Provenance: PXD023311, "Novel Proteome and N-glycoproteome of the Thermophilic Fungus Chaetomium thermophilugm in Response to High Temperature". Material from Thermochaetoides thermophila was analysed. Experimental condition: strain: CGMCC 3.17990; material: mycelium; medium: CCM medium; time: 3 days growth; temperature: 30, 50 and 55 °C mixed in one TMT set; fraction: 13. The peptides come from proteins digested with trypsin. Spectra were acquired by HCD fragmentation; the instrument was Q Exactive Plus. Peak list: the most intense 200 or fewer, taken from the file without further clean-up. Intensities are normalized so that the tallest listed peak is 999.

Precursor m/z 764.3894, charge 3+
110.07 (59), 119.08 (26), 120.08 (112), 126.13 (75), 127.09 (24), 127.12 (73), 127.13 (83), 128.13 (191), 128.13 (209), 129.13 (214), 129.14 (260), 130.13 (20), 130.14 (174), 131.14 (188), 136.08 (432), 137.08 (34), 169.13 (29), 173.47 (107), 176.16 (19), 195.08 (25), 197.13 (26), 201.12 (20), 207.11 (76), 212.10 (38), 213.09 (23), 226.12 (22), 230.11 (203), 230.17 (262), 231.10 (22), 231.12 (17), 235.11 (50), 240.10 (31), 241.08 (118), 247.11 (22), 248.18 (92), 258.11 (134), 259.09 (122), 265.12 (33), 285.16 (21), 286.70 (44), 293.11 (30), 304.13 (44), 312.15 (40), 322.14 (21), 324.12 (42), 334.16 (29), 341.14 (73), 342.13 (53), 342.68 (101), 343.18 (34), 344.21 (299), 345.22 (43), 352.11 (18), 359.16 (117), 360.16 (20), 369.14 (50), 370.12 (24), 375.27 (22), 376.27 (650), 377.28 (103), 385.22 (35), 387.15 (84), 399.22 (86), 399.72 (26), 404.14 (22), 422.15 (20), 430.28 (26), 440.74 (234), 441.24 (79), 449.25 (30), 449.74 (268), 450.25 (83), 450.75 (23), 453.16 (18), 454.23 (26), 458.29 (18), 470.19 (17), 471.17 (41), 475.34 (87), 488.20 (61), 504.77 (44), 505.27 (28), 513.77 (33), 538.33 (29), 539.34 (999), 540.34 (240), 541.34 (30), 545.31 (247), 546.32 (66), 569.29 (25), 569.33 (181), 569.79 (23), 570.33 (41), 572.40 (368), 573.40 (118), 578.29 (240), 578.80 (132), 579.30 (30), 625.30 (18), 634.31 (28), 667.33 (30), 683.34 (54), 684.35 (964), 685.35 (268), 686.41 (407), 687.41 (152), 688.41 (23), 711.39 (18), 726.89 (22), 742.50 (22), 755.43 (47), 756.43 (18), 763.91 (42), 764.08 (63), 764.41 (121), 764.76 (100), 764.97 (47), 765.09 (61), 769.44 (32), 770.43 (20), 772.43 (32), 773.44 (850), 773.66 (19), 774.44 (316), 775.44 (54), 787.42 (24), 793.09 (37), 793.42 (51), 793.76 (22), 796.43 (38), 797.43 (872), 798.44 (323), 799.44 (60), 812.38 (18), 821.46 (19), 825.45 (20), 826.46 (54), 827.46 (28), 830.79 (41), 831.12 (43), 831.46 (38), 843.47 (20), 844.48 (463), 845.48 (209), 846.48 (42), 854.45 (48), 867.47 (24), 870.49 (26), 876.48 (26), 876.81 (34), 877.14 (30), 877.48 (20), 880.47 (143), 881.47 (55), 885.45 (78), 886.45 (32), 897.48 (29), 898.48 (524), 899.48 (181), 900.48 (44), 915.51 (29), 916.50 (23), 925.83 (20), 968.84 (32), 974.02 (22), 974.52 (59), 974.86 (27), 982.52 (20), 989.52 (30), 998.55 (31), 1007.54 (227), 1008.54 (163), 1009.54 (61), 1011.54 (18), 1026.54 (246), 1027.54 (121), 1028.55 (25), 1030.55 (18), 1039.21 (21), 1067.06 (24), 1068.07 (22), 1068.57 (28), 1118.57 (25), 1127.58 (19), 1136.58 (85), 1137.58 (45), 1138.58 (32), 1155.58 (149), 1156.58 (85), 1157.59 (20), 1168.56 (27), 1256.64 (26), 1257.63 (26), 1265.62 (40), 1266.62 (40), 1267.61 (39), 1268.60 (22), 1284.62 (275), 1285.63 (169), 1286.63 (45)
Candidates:
#1 [+229.1629]-NPQDITQEEYASFYK[+229.1629] - secure
Intensity explained: 74% | Precursor neutral mass: 2290.146 Da
Ions assigned: 120.08 [imm(F)] | 126.13 [reporter] | 127.12 [reporter] | 127.13 [reporter] | 128.13 [reporter] | 128.13 [reporter] | 129.13 [reporter] | 129.14 [reporter] | 130.13 [reporter] | 130.14 [reporter] | 131.14 [reporter] | 136.08 [imm(Y)] | 137.08 [imm(Y)+i] | 207.11 [int(YA-CO)] | 212.10 [int(TQ-H2O)] | 226.12 [int(PQ)] | 230.11 [int(TQ)] | 230.17 [tag ion] | 231.10 [int(EE-CO)] | 231.12 [int(TQ)+i] | 235.11 [int(YA)] | 240.10 [int(QE-H2O)] | 241.08 [int(EE-H2O)] | 258.11 [int(QE)] | 259.09 [int(EE)] | 265.12 [int(EY-CO)] | 293.11 [int(EY)] | 304.13 [int(YAS-H2O)] | 322.14 [int(YAS)] | 341.14 [int(PQD)] | 344.21 [b1] | 345.22 [b1+i] | 359.16 [int(TQE)] | 360.16 [int(TQE)+i] | 369.14 [int(QEE-H2O)] | 376.27 [y1] | 377.28 [y1+i] | 387.15 [int(QEE)] | 404.14 [int(EEY-H2O)] | 422.15 [int(EEY)] | 454.23 [int(PQDI)] | 488.20 [int(TQEE)] | 539.34 [y2] | 540.34 [y2+i] | 541.34 [y2+2i] | 569.33 [b3] | 570.33 [b3+i] | 667.33 [b4-NH3] | 684.35 [b4] | 685.35 [b4+i] | 686.41 [y3] | 687.41 [y3+i] | 688.41 [y3+2i] | 755.43 [y4-H2O] | 756.43 [y4-H2O+i] | 769.44 [a5] | 773.44 [y4] | 774.44 [y4+i] | 775.44 [y4+2i] | 797.43 [b5] | 798.44 [b5+i] | 799.44 [b5+2i] | 826.46 [y5-H2O] | 827.46 [y5-H2O+i] | 844.48 [y5] | 845.48 [y5+i] | 846.48 [y5+2i] | 870.49 [a6] | 880.47 [b6-H2O] | 881.47 [b6-H2O+i] | 898.48 [b6] | 899.48 [b6+i] | 900.48 [b6+2i] | 989.52 [y6-H2O] | 998.55 [a7] | 1007.54 [y6] | 1008.54 [y6+i] | 1009.54 [y6+2i] | 1026.54 [b7] | 1027.54 [b7+i] | 1028.55 [b7+2i] | 1118.57 [y7-H2O] | 1127.58 [a8] | 1136.58 [y7] | 1137.58 [y7+i] | 1138.58 [y7+2i] | 1155.58 [b8] | 1156.58 [b8+i] | 1157.59 [b8+2i] | 1256.64 [a9] | 1257.63 [a9+i] | 1265.62 [y8] | 1266.62 [b9-H2O] | 1284.62 [b9] | 1285.63 [b9+i] | 1286.63 [b9+2i]